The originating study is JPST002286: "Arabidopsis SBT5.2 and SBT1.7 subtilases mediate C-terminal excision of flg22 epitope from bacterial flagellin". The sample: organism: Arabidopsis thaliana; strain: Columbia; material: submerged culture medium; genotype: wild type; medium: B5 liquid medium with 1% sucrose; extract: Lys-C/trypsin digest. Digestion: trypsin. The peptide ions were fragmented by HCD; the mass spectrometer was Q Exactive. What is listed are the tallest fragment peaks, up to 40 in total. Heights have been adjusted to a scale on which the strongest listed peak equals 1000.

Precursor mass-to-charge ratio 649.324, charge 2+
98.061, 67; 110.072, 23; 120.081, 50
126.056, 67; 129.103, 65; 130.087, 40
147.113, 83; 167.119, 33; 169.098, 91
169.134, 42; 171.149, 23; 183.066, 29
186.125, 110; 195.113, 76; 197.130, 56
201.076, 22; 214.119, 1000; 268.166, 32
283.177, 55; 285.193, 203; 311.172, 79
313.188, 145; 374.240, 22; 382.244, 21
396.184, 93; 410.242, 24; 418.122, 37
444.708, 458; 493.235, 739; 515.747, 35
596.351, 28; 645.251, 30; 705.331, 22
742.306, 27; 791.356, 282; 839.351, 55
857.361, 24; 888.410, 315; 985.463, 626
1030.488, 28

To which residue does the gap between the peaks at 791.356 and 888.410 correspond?
Peak-to-peak difference 97.054; matches proline (P), residue mass 97.053.

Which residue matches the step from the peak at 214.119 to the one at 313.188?
It works out to 99.069, which fits valine (V) (residue mass 99.068).

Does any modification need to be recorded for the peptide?
Yes. On the peptide: carbamidomethylation on C8 and carbamidomethylation on C9.

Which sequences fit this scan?
1. GGVVPPPC(+57.02)C(+57.02)AGVK (0.99)

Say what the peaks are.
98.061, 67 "?"; 110.072, 23 "?"; 120.081, 50 "?"
126.056, 67 "?"; 129.103, 65 "y1-H2O"; 130.087, 40 "y1-NH3"
147.113, 83 "y1"; 167.119, 33 "PP-CO internal"; 169.098, 91 "?"
169.134, 42 "VP-CO internal"; 171.149, 23 "?"; 183.066, 29 "?"
186.125, 110 "a3"; 195.113, 76 "PP internal"; 197.130, 56 "VP internal"
201.076, 22 "?"; 214.119, 1000 "b3"; 268.166, 32 "?"
283.177, 55 "?"; 285.193, 203 "y3-H2O"; 311.172, 79 "?"
313.188, 145 "b4"; 374.240, 22 "y4"; 382.244, 21 "a5"
396.184, 93 "y7++"; 410.242, 24 "b5"; 418.122, 37 "PC(+57.02)C(+57.02) internal"
444.708, 458 "y8++"; 493.235, 739 "y9++"; 515.747, 35 "?"
596.351, 28 "?"; 645.251, 30 "PC(+57.02)C(+57.02)AGV internal"; 705.331, 22 "?"
742.306, 27 "?"; 791.356, 282 "y7"; 839.351, 55 "?"
857.361, 24 "?"; 888.410, 315 "y8"; 985.463, 626 "y9"
1030.488, 28 "?"

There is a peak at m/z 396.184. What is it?
The ion y7++ gives the peak at m/z 396.184; it corresponds to the last 7 residues (PCCAGVK), charge 2+.

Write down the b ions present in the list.
b3, b4 and b5.